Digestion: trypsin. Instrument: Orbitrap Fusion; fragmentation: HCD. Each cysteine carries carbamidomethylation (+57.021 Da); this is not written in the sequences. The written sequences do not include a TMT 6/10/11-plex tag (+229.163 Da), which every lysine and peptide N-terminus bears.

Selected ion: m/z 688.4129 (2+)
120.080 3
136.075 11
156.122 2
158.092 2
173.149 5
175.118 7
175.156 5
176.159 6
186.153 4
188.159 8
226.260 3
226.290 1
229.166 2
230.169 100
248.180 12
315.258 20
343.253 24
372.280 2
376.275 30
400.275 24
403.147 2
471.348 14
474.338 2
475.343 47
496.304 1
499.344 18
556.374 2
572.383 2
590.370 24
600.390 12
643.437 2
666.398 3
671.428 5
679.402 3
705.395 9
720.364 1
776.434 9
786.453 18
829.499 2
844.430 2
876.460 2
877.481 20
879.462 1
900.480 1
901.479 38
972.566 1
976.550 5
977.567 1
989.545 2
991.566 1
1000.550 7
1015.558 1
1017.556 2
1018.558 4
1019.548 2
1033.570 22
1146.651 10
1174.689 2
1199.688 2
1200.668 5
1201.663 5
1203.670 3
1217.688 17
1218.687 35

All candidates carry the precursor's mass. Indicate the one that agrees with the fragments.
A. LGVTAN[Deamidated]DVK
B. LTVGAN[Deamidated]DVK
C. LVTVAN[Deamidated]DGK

A, namely LGVTAN[Deamidated]DVK. Totals of matched b and y ions: 16 for A, 12 for B and 4 for C.

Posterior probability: 0.99
Matched peaks: cleaved tag = 230.169; a1 = 315.258; b1 = 343.253; a2 = 372.280; y1 = 376.275; b2 = 400.275; int. TAN[Deamidated]D = 403.147; a3 = 471.348; y2 = 475.343; b3 = 499.344; y3 = 590.370; b4 = 600.390; b5 = 671.428; precursor-H2O^2+ = 679.402; y4 = 705.395; y5 = 776.434; b6 = 786.453; y6 = 877.481; b7 = 901.479; y7 = 976.550; b8 = 1000.550; y8-H2O = 1015.558; y8 = 1033.570